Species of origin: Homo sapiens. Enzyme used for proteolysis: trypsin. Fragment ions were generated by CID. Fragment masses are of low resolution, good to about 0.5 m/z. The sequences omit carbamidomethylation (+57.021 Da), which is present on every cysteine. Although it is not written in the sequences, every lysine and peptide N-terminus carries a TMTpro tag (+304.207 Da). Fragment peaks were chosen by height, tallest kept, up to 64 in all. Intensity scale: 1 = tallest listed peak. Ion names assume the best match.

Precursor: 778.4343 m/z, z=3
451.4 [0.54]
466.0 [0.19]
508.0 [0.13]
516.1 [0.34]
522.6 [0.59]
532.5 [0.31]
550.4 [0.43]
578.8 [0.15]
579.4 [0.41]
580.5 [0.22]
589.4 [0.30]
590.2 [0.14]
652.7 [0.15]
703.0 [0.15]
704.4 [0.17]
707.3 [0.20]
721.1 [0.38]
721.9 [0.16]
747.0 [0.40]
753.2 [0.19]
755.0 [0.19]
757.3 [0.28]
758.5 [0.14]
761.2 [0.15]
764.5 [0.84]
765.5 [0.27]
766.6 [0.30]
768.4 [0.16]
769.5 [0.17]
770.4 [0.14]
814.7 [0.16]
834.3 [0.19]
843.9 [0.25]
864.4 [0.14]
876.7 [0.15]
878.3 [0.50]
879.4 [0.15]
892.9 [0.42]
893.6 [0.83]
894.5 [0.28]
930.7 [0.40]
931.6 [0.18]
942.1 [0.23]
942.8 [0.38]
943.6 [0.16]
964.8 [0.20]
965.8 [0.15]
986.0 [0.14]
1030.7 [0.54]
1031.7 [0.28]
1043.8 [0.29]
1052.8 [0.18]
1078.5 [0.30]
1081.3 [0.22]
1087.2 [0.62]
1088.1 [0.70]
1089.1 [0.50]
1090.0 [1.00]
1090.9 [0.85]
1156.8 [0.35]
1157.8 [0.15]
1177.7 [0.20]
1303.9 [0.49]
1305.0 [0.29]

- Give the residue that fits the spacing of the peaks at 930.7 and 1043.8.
  The peaks are 113.1 apart, matching leucine or isoleucine (L/I) with residue mass 113.1.

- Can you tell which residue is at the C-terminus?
  It is lysine (K).

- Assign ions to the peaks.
  451.4 y1 | 516.1 y6++ | 522.6 b8++ | 550.4 b3 | 578.8 b9++ | 579.4 y2 | 652.7 b10++ | 704.4 b5 | 721.1 b11++ | 764.5 y4 | 765.5 y4 13C | 878.3 b14++ | 892.9 y13++ | 893.6 y5 | 894.5 y5 13C | 930.7 b7 | 931.6 b7 13C | 942.1 b15++ | 964.8 y15++ | 1030.7 y6 | 1031.7 y6 13C | 1043.8 b8 | 1156.8 b9 | 1157.8 b9 13C | 1177.7 y7 | 1303.9 b10 | 1305.0 b10 13C

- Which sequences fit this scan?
  TGSPGPELLFHEGQQK
ID confidence: 0.99